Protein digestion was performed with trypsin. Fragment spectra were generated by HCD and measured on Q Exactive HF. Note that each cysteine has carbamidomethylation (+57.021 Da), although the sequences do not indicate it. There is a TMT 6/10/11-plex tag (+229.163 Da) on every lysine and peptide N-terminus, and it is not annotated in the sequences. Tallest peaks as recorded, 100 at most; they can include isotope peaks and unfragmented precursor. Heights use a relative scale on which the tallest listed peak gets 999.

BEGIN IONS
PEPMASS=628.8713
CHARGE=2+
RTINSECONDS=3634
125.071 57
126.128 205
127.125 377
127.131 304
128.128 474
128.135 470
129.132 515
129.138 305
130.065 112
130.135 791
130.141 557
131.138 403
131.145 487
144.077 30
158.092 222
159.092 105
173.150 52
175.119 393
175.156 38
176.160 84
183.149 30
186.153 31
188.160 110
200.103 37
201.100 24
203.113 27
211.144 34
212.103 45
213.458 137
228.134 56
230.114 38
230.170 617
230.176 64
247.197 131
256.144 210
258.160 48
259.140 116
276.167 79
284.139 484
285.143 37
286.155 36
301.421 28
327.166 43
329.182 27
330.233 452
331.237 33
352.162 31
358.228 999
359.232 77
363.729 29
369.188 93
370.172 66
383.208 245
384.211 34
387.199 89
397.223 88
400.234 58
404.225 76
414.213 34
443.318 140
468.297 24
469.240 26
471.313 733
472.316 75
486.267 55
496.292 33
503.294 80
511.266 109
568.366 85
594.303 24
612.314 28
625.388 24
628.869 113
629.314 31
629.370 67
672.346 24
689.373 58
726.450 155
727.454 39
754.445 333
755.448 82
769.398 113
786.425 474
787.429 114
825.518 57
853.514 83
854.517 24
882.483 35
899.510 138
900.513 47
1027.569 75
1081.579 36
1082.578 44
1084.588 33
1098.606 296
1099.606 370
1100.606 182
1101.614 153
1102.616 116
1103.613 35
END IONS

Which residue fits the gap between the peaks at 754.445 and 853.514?
A difference of 99.069 is observed; it matches valine (V), residue mass 99.068.

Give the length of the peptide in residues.
8 amino acid residues.

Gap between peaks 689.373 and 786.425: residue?
It works out to 97.052, which fits proline (P) (residue mass 97.053).

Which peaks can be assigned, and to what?
mz,ion
175.119,y1 +R
276.167,y2 +T
404.225,y3 +Q
503.294,y4 +V
689.373,y5 +W
786.425,y6 +P
899.510,y7 +L
358.228,b1 +Q
471.313,b2 +L
568.366,b3 +P
754.445,b4 +W
853.514,b5 +V
158.092,y1-NH3
259.140,y2-NH3
387.199,y3-NH3
486.267,y4-NH3
672.346,y5-NH3
769.398,y6-NH3
882.483,y7-NH3
330.233,a1
443.318,a2
726.450,a4
825.518,a5
628.869,precursor++
183.149,internal LP-CO
211.144,internal LP
212.103,internal QT-H2O
228.134,internal VQ
230.114,internal QT
256.144,internal PW-CO
258.160,internal WV-CO
284.139,internal PW
286.155,internal WV
329.182,internal VQT
383.208,internal PWV
397.223,internal LPW
414.213,internal WVQ
496.292,internal LPWV
511.266,internal PWVQ
612.314,internal PWVQT
159.092,imm W
230.170,cleaved tag
126.128,reporter
127.125,reporter
127.131,reporter
128.128,reporter
128.135,reporter
129.132,reporter
129.138,reporter
130.135,reporter
130.141,reporter
131.138,reporter
131.145,reporter
285.143,internal PW 13C
331.237,a1 13C
359.232,b1 13C
384.211,internal PWV 13C
472.316,b2 13C
629.370,precursor++ 13C
727.454,a4 13C
755.448,b4 13C
787.429,y6 13C
854.517,b5 13C
900.513,y7 13C

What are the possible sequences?
QLPWVQTR, 0.99

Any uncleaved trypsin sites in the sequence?
No, none.

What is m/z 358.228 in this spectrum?
The peak at m/z 358.228 is b1: the first residue (Q), charge 1+.